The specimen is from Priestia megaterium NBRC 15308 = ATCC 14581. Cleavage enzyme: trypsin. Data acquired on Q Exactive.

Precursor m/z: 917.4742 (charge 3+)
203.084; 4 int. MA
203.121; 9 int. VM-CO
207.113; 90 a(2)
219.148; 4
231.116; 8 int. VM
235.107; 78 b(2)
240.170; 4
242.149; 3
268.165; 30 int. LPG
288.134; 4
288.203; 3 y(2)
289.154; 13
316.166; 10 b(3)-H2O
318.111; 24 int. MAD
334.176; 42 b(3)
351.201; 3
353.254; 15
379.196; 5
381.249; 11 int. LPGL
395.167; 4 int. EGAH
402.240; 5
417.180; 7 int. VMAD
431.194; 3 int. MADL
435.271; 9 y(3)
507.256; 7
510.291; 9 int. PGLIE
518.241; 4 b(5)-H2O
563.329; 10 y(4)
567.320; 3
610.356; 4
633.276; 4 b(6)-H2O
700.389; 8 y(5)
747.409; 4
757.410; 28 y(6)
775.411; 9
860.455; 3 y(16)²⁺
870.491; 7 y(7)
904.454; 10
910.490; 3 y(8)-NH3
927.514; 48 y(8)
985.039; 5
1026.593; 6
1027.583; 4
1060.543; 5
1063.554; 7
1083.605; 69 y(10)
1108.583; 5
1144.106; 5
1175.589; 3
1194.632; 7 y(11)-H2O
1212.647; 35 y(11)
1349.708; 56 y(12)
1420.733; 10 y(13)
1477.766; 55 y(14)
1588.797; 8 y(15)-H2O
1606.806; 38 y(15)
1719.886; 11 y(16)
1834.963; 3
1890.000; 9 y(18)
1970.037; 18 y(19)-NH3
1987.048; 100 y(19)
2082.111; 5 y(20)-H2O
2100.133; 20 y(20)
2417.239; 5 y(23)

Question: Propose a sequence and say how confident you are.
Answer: SFVMADLPGLIEGAHEGVGLGHQFLR [99%]